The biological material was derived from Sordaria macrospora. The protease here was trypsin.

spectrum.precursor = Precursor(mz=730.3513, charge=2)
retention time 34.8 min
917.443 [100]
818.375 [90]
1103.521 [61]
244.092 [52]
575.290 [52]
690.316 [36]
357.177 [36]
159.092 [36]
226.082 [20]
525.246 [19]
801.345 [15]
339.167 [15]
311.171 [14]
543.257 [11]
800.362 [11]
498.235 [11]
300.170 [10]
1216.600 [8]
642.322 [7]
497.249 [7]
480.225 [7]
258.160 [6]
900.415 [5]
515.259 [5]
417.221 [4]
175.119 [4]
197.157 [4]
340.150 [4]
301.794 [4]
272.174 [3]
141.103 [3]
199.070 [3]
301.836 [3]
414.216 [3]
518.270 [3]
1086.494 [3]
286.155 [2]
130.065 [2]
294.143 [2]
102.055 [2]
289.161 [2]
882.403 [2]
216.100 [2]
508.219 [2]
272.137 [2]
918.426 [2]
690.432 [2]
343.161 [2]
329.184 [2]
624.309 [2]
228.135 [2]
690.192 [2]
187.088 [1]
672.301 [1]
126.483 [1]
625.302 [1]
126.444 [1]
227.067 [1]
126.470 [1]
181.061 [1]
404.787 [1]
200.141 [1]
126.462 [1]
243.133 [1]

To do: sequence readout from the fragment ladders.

Neutral mass 1458.688 Da (precursor m/z 730.3513, 2+).

y ions, from the C-terminus, starting at water plus a proton (19.018):
y1 175.119: +156.101 = R
y2 289.161: +114.042 = N
y3 417.221: +128.060 = Q
y4 518.270: +101.049 = T
y5 575.290: +57.020 = G
y6 690.316: +115.026 = D
y7 818.375: +128.059 = Q
y8 917.443: +99.068 = V
y9 1103.521: +186.078 = W
y10 1216.600: +113.079 = L/I
Taking the last y ion from MH+ leaves 243.10 = a gap that fits D + Q, or E + N, or G + W (order open)

b series, N-terminal end first, starting from the mass of a proton (1.007):
b2 244.092: +243.085 = a gap that fits D + Q, or E + N, or G + W (order open)
b3 357.177: +113.085 = L/I
b4 543.257: +186.080 = W
b5 642.322: +99.065 = V

So far the sequence reads <gap 243.085>LWVQDGTQNR, with masses in place of the unread parts. L stands for leucine or isoleucine, which have the same mass.

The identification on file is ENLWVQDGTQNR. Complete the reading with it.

Gap 243.085 -> EN (243.086)
Calculated mass 1458.685 Da; observed 1458.688 Da.

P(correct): 99%
Peaks accounted for:
a(1): 102.055
Imm-W: 159.092
y(1): 175.119
internal NL-CO: 200.141
a(2): 216.100
b(2)-H2O: 226.082
b(2)-NH3: 227.067
internal NL: 228.135
b(2): 244.092
internal WV-CO: 258.160
y(2)-NH3: 272.137
internal LW-CO: 272.174
internal WV: 286.155
y(2): 289.161
internal LW: 300.170
a(3): 329.184
b(3)-H2O: 339.167
b(3)-NH3: 340.150
internal VQD: 343.161
b(3): 357.177
internal NLW: 414.216
y(3): 417.221
a(4): 515.259
y(4): 518.270
b(4)-H2O: 525.246
b(4): 543.257
y(5): 575.290
b(5)-H2O: 624.309
b(5)-NH3: 625.302
b(5): 642.322
y(6)-H2O: 672.301
y(6): 690.316
y(7)-H2O: 800.362
y(7)-NH3: 801.345
y(7): 818.375
y(8)-NH3: 900.415
y(8): 917.443
y(9)-NH3: 1086.494
y(9): 1103.521
y(10): 1216.600